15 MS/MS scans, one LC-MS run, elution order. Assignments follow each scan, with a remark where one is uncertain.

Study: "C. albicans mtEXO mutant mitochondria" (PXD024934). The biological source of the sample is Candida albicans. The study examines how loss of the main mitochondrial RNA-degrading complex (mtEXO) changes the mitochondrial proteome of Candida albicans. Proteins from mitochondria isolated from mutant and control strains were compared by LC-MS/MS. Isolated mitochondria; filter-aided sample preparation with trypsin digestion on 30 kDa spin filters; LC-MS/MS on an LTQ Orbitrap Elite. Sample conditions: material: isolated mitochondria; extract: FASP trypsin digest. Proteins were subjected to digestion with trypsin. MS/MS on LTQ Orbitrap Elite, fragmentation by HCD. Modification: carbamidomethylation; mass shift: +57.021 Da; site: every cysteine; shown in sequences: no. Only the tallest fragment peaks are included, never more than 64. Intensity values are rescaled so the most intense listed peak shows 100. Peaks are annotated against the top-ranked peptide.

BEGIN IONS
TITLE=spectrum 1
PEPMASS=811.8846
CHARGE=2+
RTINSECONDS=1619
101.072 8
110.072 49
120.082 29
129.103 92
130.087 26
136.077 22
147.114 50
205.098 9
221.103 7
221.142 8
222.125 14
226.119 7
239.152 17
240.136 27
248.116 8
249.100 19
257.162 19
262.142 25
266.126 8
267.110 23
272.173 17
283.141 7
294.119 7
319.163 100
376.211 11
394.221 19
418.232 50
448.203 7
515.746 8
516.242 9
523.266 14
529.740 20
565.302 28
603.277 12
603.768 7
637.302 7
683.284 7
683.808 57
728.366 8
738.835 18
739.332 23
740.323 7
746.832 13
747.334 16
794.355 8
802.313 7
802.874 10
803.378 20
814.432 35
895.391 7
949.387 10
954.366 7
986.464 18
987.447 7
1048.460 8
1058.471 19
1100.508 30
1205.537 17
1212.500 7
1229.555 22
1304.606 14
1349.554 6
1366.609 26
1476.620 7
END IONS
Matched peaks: 147.114 -> y1; 262.142 -> y2; 319.163 -> y3; 418.232 -> y4; 565.302 -> y5; 728.366 -> y6; 986.464 -> y9; 1100.508 -> y10; 1229.555 -> y11; 1366.609 -> y12; 683.808 -> y12^2+; 257.162 -> b2; 394.221 -> b3; 523.266 -> b4; 448.203 -> b8^2+; 1058.471 -> b9; 529.740 -> b9^2+; 1205.537 -> b10; 603.277 -> b10^2+; 1304.606 -> b11; 738.835 -> b13^2+; 129.103 -> y1-H2O; 130.087 -> y1-NH3; 739.332 -> y13-NH3^2+; 239.152 -> b2-H2O; 240.136 -> b2-NH3; 376.211 -> b3-H2O; 802.874 -> parent-H2O^2+; 803.378 -> parent-NH3^2+; 249.100 -> internal-HE-H2O; 266.126 -> internal-QH; 267.110 -> internal-HE; 101.072 -> Q immonium; 110.072 -> H immonium; 120.082 -> F immonium; 136.077 -> Y immonium
Leading candidate: KQHENGSNYFVGDK
Posterior probability: 99%

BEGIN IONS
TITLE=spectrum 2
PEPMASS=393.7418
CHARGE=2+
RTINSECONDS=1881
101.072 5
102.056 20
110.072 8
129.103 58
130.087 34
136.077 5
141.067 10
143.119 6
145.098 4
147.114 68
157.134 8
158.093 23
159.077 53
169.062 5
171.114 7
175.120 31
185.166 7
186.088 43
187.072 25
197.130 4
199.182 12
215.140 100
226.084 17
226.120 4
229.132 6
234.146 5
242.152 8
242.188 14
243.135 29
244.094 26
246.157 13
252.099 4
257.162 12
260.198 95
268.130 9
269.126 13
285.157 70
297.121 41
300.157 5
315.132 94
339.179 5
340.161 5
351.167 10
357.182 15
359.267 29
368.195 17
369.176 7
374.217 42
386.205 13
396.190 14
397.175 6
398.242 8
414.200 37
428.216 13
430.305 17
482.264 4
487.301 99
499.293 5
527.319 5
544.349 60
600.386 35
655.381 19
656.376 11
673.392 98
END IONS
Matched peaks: 147.114 -> y1; 260.198 -> y2; 359.267 -> y3; 430.305 -> y4; 544.349 -> y5; 673.392 -> y6; 243.135 -> b2; 357.182 -> b3; 428.216 -> b4; 129.103 -> y1-H2O; 130.087 -> y1-NH3; 242.188 -> y2-H2O; 527.319 -> y5-NH3; 655.381 -> y6-H2O; 215.140 -> a2; 285.157 -> internal-NAV; 297.121 -> internal-ENA-H2O; 315.132 -> internal-ENA; 398.242 -> internal-NAVL; 414.200 -> internal-ENAV; 102.056 -> E immonium
Leading candidate: IENAVLK
Posterior probability: 50%
Other possibilities: LENAVIK (50%)
Further peaks fit a co-eluting peptide: DAIIQAR, charge 2, m/z 393.73; its peaks: 175.120 -> y1; 187.072 -> b2; 246.157 -> y2; 300.157 -> b3; 374.217 -> y3; 487.301 -> y4; 600.386 -> y5

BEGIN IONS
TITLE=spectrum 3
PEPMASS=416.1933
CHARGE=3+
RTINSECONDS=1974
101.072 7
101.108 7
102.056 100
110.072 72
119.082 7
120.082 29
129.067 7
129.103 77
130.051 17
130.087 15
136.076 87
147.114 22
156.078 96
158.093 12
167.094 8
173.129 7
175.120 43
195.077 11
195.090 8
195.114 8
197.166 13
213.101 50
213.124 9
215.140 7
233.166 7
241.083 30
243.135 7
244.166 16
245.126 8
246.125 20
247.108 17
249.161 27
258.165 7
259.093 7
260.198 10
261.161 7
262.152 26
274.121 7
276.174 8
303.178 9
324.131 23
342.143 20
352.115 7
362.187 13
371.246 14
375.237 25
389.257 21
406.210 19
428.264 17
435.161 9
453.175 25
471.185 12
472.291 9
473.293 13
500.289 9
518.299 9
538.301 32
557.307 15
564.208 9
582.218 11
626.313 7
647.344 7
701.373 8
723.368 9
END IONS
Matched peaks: 156.078 -> y1; 213.101 -> y2; 342.143 -> y3; 471.185 -> y4; 276.174 -> b2; 389.257 -> b3; 518.299 -> b4; 647.344 -> b5; 195.090 -> y2-H2O; 324.131 -> y3-H2O; 453.175 -> y4-H2O; 582.218 -> y5-H2O; 371.246 -> b3-H2O; 500.289 -> b4-H2O; 101.108 -> a1; 102.056 -> E immonium; 110.072 -> H immonium; 120.082 -> F immonium
Leading candidate: KFLEEEEEGH
Posterior probability: 99%

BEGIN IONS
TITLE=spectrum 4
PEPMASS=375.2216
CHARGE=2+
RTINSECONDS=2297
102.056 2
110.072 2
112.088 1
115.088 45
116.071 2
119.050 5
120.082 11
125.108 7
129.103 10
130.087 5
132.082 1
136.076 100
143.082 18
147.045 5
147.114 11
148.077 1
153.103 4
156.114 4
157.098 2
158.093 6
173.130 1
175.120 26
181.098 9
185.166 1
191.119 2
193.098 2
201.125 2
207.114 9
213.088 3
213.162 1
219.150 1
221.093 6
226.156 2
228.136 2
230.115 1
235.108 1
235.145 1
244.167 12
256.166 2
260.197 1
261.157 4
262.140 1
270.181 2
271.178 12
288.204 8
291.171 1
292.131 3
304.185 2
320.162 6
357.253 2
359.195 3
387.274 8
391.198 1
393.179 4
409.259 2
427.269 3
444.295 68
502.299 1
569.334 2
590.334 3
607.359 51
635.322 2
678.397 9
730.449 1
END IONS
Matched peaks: 175.120 -> y1; 288.204 -> y2; 387.274 -> y3; 444.295 -> y4; 607.359 -> y5; 304.185 -> y5^2+; 678.397 -> y6; 143.082 -> b2; 158.093 -> y1-NH3; 271.178 -> y2-NH3; 427.269 -> y4-NH3; 590.334 -> y5-NH3; 115.088 -> a2; 129.103 -> internal-GV-CO; 157.098 -> internal-GV; 185.166 -> internal-VL-CO; 193.098 -> internal-YG-CO; 207.114 -> internal-AY-CO; 213.162 -> internal-VL; 221.093 -> internal-YG; 235.108 -> internal-AY; 270.181 -> internal-GVL; 292.131 -> internal-AYG; 320.162 -> internal-YGV; 391.198 -> internal-AYGV; 112.088 -> R-NH3 immonium; 136.076 -> Y immonium
Leading candidate: AAYGVLR
Posterior probability: 99%

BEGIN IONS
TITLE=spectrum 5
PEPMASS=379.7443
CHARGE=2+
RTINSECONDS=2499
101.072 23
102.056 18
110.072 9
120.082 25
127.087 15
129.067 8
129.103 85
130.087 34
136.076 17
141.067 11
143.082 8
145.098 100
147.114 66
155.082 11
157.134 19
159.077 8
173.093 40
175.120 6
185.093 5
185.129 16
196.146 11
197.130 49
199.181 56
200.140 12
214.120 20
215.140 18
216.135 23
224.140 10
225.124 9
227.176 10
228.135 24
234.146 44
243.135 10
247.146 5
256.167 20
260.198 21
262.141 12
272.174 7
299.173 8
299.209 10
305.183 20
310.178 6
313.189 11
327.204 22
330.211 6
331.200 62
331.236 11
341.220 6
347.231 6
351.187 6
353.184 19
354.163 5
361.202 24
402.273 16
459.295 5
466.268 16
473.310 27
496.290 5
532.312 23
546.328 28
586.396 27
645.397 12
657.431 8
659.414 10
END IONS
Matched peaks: 147.114 -> y1; 260.198 -> y2; 331.236 -> y3; 402.273 -> y4; 473.310 -> y5; 586.396 -> y6; 657.431 -> y7; 173.093 -> b2; 129.103 -> y1-H2O; 130.087 -> y1-NH3; 155.082 -> b2-H2O; 145.098 -> a2; 214.120 -> internal-AAA; 256.167 -> internal-ALA; 327.204 -> internal-ALAA
Leading candidate: TALAAALK
Posterior probability: 99%

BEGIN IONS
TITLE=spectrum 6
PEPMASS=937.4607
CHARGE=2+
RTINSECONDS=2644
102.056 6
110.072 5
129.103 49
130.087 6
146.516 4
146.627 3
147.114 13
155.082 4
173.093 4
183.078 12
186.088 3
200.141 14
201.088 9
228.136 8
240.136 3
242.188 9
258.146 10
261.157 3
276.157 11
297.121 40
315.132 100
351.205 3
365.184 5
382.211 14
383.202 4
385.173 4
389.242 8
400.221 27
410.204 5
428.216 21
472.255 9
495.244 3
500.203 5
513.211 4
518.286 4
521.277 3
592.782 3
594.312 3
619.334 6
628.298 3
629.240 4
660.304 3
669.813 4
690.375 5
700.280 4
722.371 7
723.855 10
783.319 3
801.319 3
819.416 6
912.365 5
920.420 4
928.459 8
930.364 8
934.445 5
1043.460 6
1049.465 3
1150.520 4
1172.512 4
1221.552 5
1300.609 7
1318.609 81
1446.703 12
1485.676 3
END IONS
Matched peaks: 147.114 -> y1; 276.157 -> y2; 389.242 -> y3; 518.286 -> y4; 619.334 -> y5; 690.375 -> y6; 819.416 -> y7; 934.445 -> y8; 1049.465 -> y9; 1150.520 -> y10; 1221.552 -> y11; 1318.609 -> y12; 1446.703 -> y13; 723.855 -> y13^2+; 201.088 -> b2; 315.132 -> b3; 428.216 -> b4; 592.782 -> b11^2+; 628.298 -> b12^2+; 1485.676 -> b14; 129.103 -> y1-H2O; 130.087 -> y1-NH3; 258.146 -> y2-H2O; 1300.609 -> y12-H2O; 183.078 -> b2-H2O; 297.121 -> b3-H2O; 410.204 -> b4-H2O; 669.813 -> b13-H2O^2+; 102.056 -> a1; 173.093 -> a2; 400.221 -> a4; 928.459 -> parent-H2O^2+; 186.088 -> internal-AN; 200.141 -> internal-NI-CO; 228.136 -> internal-NI; 242.188 -> internal-IK; 385.173 -> internal-PATD; 500.203 -> internal-PATDD
Leading candidate: EANIKPATDDEATEIEK
Posterior probability: 99%

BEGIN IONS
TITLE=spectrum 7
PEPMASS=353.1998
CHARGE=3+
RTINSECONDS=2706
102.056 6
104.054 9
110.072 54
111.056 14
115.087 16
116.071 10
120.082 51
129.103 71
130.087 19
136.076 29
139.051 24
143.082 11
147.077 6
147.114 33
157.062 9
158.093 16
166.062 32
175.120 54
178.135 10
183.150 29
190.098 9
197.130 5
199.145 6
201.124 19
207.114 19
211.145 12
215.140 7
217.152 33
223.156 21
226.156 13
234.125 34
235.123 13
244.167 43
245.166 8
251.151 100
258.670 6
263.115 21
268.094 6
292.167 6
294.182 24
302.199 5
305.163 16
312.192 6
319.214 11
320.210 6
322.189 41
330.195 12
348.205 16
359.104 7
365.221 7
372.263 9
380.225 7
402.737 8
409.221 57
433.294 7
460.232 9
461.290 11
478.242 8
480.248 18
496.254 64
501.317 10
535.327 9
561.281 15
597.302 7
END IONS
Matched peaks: 175.120 -> y1; 322.189 -> y2; 409.221 -> y3; 496.254 -> y4; 597.302 -> y5; 251.151 -> b2; 348.205 -> b3; 461.290 -> b4; 158.093 -> y1-NH3; 305.163 -> y2-NH3; 478.242 -> y4-H2O; 330.195 -> b3-H2O; 223.156 -> a2; 320.210 -> a3; 433.294 -> a4; 183.150 -> internal-PL-CO; 197.130 -> internal-LT-H2O; 211.145 -> internal-PL; 215.140 -> internal-LT; 294.182 -> internal-PLT-H2O; 312.192 -> internal-PLT; 110.072 -> H immonium; 120.082 -> F immonium
Leading candidate: LHPLTSSFR
Posterior probability: 99%

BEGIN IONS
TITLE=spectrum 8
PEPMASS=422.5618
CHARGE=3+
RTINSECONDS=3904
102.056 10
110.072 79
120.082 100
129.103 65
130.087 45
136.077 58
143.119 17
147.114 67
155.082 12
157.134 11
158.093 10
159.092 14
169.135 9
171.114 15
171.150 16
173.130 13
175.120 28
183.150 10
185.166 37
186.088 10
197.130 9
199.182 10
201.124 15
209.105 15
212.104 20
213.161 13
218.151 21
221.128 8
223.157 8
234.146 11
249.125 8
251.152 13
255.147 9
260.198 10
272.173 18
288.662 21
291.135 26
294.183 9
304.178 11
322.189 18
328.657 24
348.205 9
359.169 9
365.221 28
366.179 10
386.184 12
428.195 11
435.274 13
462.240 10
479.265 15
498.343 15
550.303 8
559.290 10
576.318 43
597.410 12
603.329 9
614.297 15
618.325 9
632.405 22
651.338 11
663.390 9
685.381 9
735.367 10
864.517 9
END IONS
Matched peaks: 147.114 -> y1; 218.151 -> y2; 365.221 -> y3; 479.265 -> y4; 576.318 -> y5; 288.662 -> y5^2+; 212.104 -> b2; 129.103 -> y1-H2O; 130.087 -> y1-NH3; 201.124 -> y2-NH3; 559.290 -> y5-NH3; 348.205 -> internal-PLH; 366.179 -> internal-HID; 110.072 -> H immonium; 120.082 -> F immonium
Leading candidate: NPLHIDPNFAK
Posterior probability: 99%

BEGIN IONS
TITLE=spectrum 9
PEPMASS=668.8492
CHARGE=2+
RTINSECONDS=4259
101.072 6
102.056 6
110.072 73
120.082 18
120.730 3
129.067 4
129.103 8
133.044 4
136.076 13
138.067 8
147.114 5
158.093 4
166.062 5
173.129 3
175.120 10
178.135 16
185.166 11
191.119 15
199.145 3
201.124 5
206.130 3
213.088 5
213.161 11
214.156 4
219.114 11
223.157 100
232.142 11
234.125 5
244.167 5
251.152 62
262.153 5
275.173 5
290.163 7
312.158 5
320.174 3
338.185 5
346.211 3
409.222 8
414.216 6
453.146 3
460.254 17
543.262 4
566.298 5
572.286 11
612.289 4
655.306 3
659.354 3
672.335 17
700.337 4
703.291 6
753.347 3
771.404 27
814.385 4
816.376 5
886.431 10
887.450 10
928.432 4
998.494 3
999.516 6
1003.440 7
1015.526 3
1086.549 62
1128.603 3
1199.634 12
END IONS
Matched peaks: 175.120 -> y1; 232.142 -> y2; 460.254 -> y4; 672.335 -> y6; 771.404 -> y7; 886.431 -> y8; 999.516 -> y9; 1086.549 -> y10; 1199.634 -> y11; 251.152 -> b2; 338.185 -> b3; 566.298 -> b5; 158.093 -> y1-NH3; 655.306 -> y6-NH3; 320.174 -> b3-H2O; 223.157 -> a2; 173.129 -> internal-IS-CO; 201.124 -> internal-IS; 213.088 -> internal-PD; 312.158 -> internal-DVP; 102.056 -> E immonium; 110.072 -> H immonium
Leading candidate: HISIDVPDVEGR
Posterior probability: 99%
Further peaks fit a co-eluting peptide: LHYECLEQNNQYFSR, charge 3, m/z 667.64; its peaks: 262.153 -> y2; 409.222 -> y3; 414.216 -> b3; 543.262 -> b4; 572.286 -> y4; 703.291 -> b5; 814.385 -> y6; 816.376 -> b6; 928.432 -> y7

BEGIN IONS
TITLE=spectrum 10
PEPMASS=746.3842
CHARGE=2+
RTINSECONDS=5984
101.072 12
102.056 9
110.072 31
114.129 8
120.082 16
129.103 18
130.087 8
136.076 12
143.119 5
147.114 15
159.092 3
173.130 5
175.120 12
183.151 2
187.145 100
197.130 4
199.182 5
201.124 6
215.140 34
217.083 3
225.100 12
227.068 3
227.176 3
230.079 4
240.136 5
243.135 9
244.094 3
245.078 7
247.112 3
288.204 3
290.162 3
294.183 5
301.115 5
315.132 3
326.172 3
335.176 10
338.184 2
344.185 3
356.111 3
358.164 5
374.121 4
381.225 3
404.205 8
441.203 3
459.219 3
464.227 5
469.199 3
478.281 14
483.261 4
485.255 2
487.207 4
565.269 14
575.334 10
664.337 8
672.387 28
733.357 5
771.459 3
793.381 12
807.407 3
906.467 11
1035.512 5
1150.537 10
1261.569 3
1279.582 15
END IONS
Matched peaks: 147.114 -> y1; 294.183 -> y2; 225.100 -> b2; 338.184 -> b3; 485.255 -> b4; 129.103 -> y1-H2O; 130.087 -> y1-NH3; 102.056 -> E immonium; 110.072 -> H immonium; 120.082 -> F immonium
Leading candidate: HSLFIENDELFK
Posterior probability: 90%
Further peaks fit a co-eluting peptide: TLEDELEVTEGMK, charge 2, m/z 747.36; its peaks: 215.140 -> b2; 335.176 -> y3; 344.185 -> b3; 565.269 -> y5; 664.337 -> y6; 793.381 -> y7; 906.467 -> y8; 1035.512 -> y9; 1150.537 -> y10; 1279.582 -> y11

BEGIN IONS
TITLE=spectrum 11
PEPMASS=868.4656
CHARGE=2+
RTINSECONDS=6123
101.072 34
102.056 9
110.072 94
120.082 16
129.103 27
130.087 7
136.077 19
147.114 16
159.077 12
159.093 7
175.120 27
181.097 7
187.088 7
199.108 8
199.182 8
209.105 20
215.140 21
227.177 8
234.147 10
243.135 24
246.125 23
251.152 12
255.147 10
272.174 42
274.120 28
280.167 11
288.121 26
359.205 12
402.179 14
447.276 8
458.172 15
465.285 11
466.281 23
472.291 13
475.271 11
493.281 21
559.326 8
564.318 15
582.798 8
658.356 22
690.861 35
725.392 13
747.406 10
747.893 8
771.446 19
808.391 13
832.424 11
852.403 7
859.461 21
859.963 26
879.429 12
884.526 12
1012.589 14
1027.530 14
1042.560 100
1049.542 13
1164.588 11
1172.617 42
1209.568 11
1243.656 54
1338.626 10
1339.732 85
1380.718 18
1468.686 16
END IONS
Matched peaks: 175.120 -> y1; 272.174 -> y2; 359.205 -> y3; 472.291 -> y4; 658.356 -> y6; 771.446 -> y7; 884.526 -> y8; 1012.589 -> y9; 1172.617 -> y10; 1243.656 -> y11; 1380.718 -> y12; 690.861 -> y12^2+; 747.406 -> y13^2+; 243.135 -> b2; 493.281 -> b4; 564.318 -> b5; 852.403 -> b7; 255.147 -> y2-NH3; 475.271 -> b4-H2O; 102.056 -> a1; 215.140 -> a2; 465.285 -> a4; 859.461 -> parent-H2O^2+; 199.182 -> internal-LL-CO; 209.105 -> internal-HA; 227.177 -> internal-LL; 251.152 -> internal-LH; 101.072 -> Q immonium; 110.072 -> H immonium; 859.963 -> parent-H2O^2+ isotope
Leading candidate: ELLHACQIIGEISPR
Posterior probability: 99%

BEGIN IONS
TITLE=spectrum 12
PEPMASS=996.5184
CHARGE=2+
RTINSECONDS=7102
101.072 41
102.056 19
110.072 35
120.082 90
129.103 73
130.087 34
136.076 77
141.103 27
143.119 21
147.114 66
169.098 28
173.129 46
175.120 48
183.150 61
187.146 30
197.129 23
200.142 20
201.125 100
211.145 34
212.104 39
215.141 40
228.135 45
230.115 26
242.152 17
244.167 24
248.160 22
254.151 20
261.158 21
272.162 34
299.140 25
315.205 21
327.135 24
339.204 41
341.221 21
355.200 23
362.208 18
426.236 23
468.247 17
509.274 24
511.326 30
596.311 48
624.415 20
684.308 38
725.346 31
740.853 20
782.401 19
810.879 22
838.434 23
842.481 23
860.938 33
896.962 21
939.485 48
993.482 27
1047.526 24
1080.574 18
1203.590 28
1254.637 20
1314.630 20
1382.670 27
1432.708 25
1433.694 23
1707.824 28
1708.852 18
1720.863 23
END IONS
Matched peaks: 147.114 -> y1; 509.274 -> y4; 596.311 -> y5; 725.346 -> y6; 838.434 -> y7; 939.485 -> y8; 1382.670 -> y12; 1720.863 -> y15; 860.938 -> y15^2+; 201.125 -> b2; 272.162 -> b3; 129.103 -> y1-H2O; 130.087 -> y1-NH3; 254.151 -> b3-H2O; 173.129 -> a2; 244.167 -> a3; 339.204 -> internal-PLQ; 468.247 -> internal-PLQE; 101.072 -> Q immonium; 102.056 -> E immonium; 120.082 -> F immonium
Leading candidate: TVAPLQESNITLESSFQK
Posterior probability: 99%

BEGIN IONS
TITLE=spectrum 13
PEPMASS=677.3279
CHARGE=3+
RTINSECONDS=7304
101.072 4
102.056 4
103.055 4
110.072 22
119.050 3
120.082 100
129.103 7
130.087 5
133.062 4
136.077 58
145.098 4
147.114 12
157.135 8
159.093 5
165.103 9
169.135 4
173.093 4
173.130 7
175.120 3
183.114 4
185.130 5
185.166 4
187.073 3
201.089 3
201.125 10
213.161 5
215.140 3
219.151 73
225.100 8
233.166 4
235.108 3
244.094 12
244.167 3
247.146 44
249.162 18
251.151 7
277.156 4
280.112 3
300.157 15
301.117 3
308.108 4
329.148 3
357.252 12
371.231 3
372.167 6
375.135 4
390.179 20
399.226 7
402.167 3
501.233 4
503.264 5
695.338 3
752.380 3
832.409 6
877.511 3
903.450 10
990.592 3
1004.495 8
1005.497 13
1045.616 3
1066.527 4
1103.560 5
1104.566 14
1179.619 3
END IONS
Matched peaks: 147.114 -> y1; 1066.527 -> y8; 1179.619 -> y9; 277.156 -> b2; 129.103 -> y1-H2O; 130.087 -> y1-NH3; 249.162 -> a2; 375.135 -> internal-DQM; 101.072 -> Q immonium; 102.056 -> E immonium; 110.072 -> H immonium; 136.077 -> Y immonium
Leading candidate: YLDQMAELYEDYHLVK
Posterior probability: 90%

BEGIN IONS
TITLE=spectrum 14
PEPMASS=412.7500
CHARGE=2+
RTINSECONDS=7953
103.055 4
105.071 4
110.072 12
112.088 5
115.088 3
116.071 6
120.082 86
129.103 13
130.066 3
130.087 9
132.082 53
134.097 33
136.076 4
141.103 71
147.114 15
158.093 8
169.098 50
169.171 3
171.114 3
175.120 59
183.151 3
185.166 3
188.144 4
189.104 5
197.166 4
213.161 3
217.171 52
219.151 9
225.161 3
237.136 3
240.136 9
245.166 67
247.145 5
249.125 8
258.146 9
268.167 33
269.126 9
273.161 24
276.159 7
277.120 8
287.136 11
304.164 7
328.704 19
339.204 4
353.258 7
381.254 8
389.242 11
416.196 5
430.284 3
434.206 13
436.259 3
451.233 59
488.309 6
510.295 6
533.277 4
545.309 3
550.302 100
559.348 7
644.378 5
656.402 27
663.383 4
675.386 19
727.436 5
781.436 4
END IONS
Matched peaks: 147.114 -> y1; 389.242 -> y3; 339.204 -> b3; 436.259 -> b4; 129.103 -> y1-H2O; 130.087 -> y1-NH3
Leading candidate: QPIPEIK
Posterior probability: 65%
Other possibilities: QPIPIEK (5%); other (30%)

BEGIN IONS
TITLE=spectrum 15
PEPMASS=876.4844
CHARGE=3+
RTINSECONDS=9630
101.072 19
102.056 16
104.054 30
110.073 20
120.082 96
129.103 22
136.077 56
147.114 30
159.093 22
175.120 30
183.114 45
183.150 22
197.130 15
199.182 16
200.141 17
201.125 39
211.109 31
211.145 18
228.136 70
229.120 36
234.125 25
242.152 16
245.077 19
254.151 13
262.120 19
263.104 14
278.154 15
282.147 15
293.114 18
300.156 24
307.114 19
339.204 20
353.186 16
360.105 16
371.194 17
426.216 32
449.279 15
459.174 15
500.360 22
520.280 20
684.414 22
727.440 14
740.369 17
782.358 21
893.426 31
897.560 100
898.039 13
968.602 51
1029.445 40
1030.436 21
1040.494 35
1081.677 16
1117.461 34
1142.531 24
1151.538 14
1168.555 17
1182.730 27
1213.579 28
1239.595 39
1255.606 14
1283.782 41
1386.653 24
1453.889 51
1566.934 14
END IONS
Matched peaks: 175.120 -> y1; 500.360 -> y4; 897.560 -> y8; 449.279 -> y8^2+; 968.602 -> y9; 1081.677 -> y10; 1182.730 -> y11; 1283.782 -> y12; 1453.889 -> y14; 727.440 -> y14^2+; 1566.934 -> y15; 898.039 -> y17^2+; 228.136 -> b2; 211.109 -> b2-NH3; 1213.579 -> b11-H2O; 200.141 -> a2; 339.204 -> internal-LAPG; 360.105 -> internal-DDE; 459.174 -> internal-DDEV; 102.056 -> E immonium; 120.082 -> F immonium
Leading candidate: INFDDEVDLIGLTTLAPGKDVILR
Posterior probability: 90%